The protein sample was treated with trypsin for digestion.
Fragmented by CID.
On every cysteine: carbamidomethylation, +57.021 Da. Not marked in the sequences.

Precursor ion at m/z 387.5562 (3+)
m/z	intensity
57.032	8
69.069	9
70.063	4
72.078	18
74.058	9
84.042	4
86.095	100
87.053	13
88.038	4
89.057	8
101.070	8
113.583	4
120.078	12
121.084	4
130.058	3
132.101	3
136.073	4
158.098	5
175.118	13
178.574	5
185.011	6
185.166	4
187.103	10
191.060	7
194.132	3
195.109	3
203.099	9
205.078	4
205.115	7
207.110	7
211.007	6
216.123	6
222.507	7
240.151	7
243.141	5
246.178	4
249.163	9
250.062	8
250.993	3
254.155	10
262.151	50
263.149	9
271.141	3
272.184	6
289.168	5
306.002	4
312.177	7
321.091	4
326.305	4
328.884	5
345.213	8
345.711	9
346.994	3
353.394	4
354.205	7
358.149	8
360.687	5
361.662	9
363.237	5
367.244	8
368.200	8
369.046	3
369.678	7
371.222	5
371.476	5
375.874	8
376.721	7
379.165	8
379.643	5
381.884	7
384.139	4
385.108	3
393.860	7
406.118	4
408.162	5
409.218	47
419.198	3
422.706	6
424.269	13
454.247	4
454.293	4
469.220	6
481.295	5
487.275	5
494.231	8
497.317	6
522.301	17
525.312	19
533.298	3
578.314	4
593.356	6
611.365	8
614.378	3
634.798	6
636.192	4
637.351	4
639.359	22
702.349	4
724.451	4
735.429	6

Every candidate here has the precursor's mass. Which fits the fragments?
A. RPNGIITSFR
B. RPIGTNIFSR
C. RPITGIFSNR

Best fit: B

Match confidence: high, 99%
Fragment ions: 70.063: imm. P; 86.095: imm. L/I; 120.078: imm. F; 175.118: y1; 205.115: y3++; 254.155: b5-H2O++; 262.151: y2; 360.687: y6-NH3++; 367.244: b3; 376.721: b7++; 381.884: precursor-NH3+++; 409.218: y3; 424.269: b4; 454.247: y8++; 497.317: a5; 522.301: y4; 525.312: b5; 639.359: b6